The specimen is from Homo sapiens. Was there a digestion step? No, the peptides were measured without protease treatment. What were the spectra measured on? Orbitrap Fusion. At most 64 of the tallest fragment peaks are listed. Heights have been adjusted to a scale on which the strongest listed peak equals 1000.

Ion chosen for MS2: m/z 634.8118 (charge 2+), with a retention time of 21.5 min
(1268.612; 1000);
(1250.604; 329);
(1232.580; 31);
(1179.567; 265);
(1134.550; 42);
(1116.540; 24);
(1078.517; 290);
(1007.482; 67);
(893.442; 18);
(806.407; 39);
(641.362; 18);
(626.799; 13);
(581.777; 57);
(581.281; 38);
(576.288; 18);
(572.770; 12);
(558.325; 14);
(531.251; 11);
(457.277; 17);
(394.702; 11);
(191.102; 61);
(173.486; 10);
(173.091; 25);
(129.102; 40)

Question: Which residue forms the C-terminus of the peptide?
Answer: A, alanine.

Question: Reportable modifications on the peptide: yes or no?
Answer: Yes (oxidation on M7).

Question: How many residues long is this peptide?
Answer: It has 12 residues.

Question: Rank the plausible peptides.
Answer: KLNTTTM[Oxidation]SNATA
Assignment confidence: almost certain, 99%

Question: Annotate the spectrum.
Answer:
173.091 → y(2)-H2O
191.102 → y(2)
394.702 → b(7)-H2O++
457.277 → b(4)
531.251 → b(10)-NH3++
558.325 → b(5)
581.281 → b(11)-H2O++
581.777 → b(11)-NH3++
641.362 → b(6)-H2O
806.407 → b(7)
893.442 → b(8)
1007.482 → b(9)
1078.517 → b(10)
1179.567 → b(11)
1268.612 → precursor

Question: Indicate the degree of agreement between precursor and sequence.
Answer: Using the theoretical m/z of 634.8112, one obtains an error of +1.0 ppm.